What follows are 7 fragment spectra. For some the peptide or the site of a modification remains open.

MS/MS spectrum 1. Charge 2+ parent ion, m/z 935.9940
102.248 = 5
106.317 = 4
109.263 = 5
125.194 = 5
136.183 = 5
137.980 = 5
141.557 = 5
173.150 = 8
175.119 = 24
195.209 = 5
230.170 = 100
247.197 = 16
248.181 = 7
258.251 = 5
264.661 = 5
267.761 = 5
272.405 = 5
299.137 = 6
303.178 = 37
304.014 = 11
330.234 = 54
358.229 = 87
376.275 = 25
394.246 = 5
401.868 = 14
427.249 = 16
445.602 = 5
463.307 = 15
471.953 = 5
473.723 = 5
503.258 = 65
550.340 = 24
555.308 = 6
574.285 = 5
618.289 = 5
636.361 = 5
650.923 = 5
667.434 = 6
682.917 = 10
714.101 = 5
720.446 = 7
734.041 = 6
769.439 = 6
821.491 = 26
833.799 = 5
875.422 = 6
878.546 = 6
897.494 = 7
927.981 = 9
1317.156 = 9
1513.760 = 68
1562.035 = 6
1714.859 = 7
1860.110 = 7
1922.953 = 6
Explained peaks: none made
Leading candidate: unassigned

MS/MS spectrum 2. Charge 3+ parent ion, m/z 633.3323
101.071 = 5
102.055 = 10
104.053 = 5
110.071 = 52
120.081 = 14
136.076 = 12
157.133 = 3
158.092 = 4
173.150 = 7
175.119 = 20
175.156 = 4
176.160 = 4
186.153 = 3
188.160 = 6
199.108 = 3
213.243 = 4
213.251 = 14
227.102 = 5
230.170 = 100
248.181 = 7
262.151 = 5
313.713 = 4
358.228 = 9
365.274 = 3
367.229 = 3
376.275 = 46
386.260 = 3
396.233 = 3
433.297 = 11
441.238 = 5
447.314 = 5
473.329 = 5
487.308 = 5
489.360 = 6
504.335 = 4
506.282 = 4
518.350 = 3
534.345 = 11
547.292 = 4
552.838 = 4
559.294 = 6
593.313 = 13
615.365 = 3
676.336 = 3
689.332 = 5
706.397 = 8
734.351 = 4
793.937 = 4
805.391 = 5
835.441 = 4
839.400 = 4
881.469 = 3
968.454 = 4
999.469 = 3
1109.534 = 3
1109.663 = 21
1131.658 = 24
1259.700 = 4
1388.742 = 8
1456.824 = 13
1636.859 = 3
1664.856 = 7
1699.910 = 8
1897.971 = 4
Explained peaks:
101.071: imm(Q)
110.071: imm(H)
120.081: imm(F)
136.076: imm(Y)
230.170: tag ion
376.275: y1+
447.314: y2+
518.350: y3+
734.351: b4+
805.391: b5+
968.454: b6+
1897.971: prec+
Leading candidate: [+229.1629]-C[+57.0215]IC[+57.0215]AAYFHQAAK[+229.1629]
Reliability: 75%
Other candidates: anything else, probability 25%

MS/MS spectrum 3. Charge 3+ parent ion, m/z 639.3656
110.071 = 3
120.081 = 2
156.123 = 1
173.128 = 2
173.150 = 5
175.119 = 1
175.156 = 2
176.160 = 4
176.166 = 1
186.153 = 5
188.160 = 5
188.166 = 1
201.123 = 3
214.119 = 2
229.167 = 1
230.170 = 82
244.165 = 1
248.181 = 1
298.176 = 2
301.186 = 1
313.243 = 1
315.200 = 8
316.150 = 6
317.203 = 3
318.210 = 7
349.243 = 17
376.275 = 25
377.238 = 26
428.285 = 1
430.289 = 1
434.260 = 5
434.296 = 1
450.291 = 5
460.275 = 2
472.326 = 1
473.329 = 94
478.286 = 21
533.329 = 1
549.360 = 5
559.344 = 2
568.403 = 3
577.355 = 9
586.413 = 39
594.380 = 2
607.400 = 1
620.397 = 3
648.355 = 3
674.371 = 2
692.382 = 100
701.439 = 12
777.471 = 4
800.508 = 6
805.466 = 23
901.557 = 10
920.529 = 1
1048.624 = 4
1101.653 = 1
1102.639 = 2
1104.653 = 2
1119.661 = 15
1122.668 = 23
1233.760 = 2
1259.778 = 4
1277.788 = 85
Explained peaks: none made
Leading candidate: no reliable match

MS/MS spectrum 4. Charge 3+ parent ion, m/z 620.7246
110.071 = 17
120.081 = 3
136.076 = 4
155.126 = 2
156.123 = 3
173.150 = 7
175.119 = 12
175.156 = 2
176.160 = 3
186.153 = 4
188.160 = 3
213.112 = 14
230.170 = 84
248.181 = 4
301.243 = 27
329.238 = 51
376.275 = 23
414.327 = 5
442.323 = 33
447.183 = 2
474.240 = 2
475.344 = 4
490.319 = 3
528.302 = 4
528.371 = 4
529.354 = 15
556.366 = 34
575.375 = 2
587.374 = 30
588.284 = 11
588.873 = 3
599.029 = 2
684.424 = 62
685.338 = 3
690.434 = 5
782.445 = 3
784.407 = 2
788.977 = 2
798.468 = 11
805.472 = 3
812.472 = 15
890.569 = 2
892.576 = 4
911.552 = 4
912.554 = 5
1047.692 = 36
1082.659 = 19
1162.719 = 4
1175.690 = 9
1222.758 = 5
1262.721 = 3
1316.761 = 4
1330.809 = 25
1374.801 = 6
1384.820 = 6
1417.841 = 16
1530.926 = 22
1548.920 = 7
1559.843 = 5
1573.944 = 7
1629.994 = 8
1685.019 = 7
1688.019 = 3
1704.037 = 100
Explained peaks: none made
Leading candidate: not identified

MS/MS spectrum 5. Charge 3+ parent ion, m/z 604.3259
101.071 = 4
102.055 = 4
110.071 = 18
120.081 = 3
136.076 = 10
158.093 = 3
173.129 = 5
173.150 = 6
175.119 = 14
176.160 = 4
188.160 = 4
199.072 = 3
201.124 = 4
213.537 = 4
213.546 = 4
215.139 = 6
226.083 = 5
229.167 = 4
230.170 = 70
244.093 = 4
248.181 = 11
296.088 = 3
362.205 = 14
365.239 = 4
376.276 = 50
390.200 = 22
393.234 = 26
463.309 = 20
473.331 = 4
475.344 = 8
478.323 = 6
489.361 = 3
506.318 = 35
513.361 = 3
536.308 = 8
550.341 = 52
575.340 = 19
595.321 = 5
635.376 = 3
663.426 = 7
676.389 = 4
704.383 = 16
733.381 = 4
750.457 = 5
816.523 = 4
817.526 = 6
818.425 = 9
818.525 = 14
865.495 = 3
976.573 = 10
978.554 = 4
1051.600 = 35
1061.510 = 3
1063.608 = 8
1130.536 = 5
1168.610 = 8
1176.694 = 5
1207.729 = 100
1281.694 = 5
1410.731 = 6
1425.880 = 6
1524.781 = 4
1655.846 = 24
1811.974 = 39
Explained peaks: none made
Leading candidate: not identified

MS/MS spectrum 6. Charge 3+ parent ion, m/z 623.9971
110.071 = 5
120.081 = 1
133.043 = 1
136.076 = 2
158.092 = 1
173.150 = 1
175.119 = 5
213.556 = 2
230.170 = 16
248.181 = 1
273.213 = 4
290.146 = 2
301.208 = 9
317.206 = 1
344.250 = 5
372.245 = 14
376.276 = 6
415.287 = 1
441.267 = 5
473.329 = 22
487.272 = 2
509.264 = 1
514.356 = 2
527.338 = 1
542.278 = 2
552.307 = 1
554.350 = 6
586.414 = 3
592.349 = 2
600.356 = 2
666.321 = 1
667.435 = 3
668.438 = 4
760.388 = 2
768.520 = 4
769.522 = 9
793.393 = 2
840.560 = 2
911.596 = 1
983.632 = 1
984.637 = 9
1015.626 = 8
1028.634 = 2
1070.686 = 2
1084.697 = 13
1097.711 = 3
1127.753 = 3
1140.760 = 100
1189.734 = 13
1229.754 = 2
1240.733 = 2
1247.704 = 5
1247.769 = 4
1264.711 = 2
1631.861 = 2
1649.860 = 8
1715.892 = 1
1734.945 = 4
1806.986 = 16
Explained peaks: none made
Leading candidate: not identified

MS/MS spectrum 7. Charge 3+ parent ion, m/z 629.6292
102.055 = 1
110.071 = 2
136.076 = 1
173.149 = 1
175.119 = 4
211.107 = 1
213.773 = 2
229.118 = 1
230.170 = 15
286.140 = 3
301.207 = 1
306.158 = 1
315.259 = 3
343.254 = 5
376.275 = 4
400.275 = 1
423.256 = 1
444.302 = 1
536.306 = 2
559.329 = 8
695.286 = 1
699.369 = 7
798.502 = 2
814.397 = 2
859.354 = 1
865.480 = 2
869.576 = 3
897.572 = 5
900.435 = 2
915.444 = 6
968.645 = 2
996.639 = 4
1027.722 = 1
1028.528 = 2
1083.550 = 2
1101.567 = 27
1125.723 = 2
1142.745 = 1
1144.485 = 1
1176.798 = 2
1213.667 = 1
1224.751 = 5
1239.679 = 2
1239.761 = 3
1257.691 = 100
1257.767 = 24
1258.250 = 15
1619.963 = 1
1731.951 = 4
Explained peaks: none made
Leading candidate: unknown

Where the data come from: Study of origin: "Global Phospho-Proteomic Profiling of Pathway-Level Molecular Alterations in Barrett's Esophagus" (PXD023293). The specimen is from Homo sapiens. The enzyme used for digestion was trypsin. Note that the instrument was Q Exactive HF-X. These are deconvoluted peaks, so an ion of higher charge, the precursor included, can appear at its 1+ m/z.